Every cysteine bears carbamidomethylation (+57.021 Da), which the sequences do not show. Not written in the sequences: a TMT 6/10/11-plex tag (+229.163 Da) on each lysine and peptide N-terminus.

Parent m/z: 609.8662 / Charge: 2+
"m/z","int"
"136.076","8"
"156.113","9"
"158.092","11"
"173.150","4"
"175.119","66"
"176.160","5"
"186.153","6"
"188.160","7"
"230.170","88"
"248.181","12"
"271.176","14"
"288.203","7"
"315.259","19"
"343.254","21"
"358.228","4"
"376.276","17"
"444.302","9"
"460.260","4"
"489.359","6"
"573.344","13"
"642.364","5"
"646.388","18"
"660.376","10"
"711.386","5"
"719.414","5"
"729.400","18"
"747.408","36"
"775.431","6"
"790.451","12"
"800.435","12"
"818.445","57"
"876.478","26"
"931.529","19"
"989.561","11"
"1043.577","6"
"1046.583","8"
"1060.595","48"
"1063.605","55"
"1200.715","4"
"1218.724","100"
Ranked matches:
1. LTESSAIIR, 99%
Elemental formula: C50[13C]4H96N13[15N]O17 | Theoretical neutral mass: 1217.7182 Da | Error: -0.3 ppm | Matched intensity: 72% | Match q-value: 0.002 | Neutral mass: 1217.718 Da | Order not fixed by the main ion series: none
Marked peaks: y(1) (175.119), y(2) (288.203), y(6) (646.388), y(7) (775.431), y(8) (876.478), b(1) (343.254), b(2) (444.302), b(3) (573.344), b(4) (660.376), b(5) (747.408), b(6) (818.445), b(7) (931.529), y(1)-NH3 (158.092), y(2)-NH3 (271.176), b(4)-H2O (642.364), b(5)-H2O (729.400), b(6)-H2O (800.435), a(1) (315.259), a(5) (719.414), a(6) (790.451), parent (1218.724), tag ion (230.170)

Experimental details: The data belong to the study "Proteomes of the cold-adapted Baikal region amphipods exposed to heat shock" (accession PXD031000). Experimental condition: organism: Eulimnogammarus cyaneus; material: whole body; mixed conditions: heat shock (24.6 °C, 24 h), control 6 °C before and after exposition, pooled reference. The protease used was trypsin. MS/MS acquired on Q Exactive. Processing: isotope clusters collapsed and converted to charge 1; other peaks left as measured.